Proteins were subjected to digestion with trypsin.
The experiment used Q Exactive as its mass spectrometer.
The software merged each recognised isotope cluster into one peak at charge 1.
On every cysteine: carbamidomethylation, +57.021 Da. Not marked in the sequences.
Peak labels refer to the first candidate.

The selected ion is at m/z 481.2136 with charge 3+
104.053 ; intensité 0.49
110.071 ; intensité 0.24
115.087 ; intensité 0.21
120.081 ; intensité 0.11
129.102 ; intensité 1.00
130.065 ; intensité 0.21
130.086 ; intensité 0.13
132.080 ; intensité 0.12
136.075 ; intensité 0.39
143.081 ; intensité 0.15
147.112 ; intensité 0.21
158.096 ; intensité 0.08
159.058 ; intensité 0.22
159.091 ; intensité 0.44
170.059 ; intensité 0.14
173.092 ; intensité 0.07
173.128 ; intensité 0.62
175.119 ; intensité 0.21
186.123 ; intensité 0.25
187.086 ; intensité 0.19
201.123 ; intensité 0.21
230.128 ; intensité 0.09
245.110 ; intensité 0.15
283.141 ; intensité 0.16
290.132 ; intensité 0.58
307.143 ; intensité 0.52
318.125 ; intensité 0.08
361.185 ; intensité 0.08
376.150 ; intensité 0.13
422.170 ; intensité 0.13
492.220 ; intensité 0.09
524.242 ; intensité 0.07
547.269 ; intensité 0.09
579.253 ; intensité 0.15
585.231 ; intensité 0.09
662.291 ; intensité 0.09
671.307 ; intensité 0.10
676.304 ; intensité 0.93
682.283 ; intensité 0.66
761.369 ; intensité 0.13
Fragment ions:
147.112,y1 +K
307.143,y2 +C
422.170,y3 +D
585.231,y4 +Y
682.283,y5 +P
318.125,b2 +MW
129.102,y1-H2O
130.086,y1-NH3
290.132,a2
376.150,int. PYD
104.053,Imm-M
136.075,Imm-Y
159.091,Imm-W
Putative peptide: MWAADGKPYDCK, probability 0.98
Elemental formula: C63H92N16O19S2
Bonds covered: 6 of 11
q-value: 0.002
Measured neutral mass: 1440.619 Da
Order not shown by the fragments: M1-W2, A3-K7